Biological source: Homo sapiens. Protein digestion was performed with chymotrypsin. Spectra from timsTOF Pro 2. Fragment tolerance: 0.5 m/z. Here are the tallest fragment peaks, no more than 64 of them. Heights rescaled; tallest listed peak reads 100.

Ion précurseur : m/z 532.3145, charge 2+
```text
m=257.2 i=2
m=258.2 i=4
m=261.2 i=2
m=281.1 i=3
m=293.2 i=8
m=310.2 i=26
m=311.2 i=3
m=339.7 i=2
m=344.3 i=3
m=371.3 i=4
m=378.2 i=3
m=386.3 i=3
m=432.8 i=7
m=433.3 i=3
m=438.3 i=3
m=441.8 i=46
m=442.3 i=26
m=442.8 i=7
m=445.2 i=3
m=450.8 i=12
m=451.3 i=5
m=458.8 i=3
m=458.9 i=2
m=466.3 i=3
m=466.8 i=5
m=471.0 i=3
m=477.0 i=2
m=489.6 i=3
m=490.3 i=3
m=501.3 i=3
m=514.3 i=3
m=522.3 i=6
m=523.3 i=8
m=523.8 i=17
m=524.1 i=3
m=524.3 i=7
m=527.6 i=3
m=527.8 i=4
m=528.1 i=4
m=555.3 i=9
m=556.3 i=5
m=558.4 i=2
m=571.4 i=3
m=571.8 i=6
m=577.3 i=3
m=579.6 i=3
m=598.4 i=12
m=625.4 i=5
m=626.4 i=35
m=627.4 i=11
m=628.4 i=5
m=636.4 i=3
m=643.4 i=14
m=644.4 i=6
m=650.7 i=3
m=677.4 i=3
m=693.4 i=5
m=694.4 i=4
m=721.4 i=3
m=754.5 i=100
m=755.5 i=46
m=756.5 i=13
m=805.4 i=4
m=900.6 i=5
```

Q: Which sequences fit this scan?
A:
1. TRIPSAKKY (0.98)

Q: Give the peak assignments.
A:
| m/z | ion |
|---|---|
| 754.5 | b7 |
| 755.5 | b7 iso1 |
| 441.8 | b8²⁺ |
| 626.4 | b6 |
| 310.2 | y2 |
| 598.4 | a6 |
| 627.4 | b6 iso1 |
| 555.3 | b5 |
| 293.2 | y2-NH3 |
| 693.4 | y6 |
| 451.3 | b4-NH3 |
| 258.2 | b2 |
| 371.3 | b3 |
| 438.3 | y3 |

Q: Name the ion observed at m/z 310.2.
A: The peak at m/z 310.2 is the ion y2, which here means the last 2 residues (KY), charge 1+.

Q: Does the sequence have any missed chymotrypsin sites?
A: It has none.

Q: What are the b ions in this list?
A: b2, b3, b5, b6, b7 and b8.